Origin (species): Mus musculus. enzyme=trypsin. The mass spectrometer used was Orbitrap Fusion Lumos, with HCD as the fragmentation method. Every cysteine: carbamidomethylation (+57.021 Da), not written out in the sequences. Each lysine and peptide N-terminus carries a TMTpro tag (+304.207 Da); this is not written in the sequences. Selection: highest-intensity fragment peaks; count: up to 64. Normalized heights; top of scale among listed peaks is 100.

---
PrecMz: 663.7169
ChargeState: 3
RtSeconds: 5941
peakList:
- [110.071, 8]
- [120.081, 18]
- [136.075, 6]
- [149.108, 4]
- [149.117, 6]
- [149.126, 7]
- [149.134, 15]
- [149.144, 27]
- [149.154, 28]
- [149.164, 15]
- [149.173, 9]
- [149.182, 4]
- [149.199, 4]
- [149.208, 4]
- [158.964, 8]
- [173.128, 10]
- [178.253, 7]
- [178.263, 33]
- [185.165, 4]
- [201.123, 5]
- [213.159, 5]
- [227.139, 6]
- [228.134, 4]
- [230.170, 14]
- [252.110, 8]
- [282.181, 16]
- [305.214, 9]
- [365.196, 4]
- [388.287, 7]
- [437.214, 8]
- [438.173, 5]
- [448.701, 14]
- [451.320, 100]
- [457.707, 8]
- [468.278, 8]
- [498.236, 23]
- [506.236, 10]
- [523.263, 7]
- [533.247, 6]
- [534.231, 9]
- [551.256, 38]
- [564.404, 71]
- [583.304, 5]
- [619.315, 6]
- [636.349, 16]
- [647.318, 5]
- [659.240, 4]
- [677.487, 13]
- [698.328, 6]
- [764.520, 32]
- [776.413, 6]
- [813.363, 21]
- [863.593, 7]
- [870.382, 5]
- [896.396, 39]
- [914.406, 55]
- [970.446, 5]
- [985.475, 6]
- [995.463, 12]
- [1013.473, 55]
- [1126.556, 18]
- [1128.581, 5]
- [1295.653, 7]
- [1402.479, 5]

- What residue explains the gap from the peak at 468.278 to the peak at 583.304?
  Here the gap is 115.026, a match for aspartate (D) with its residue mass of 115.027.

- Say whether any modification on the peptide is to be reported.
  No, nothing to report.

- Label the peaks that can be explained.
  y(1) +K at 451.32 | y(2) +L at 564.40 | y(3) +L at 677.49 | y(4) +S at 764.52 | y(5) +V at 863.59 | b(1) +Y at 468.28 | b(2) +D at 583.30 | b(3) +D at 698.33 | b(4) +D at 813.36 | b(5) +T at 914.41 | b(6) +V at 1013.47 | b(7) +L at 1126.56 | b(5)-H2O at 896.40 | b(6)-H2O at 995.46 | a(6) at 985.48 | int TV-CO at 173.13 | int VL-CO at 185.17 | int TV at 201.12 | int VL at 213.16 | imm Y at 136.08 | tag ion at 305.21

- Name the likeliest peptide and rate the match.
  {"YDDDTVLVSLLK": "secure, 99%"}

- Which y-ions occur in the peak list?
  y1, y2, y3, y4 and y5.

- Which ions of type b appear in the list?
  b1, b2, b3, b4, b5, b6 and b7.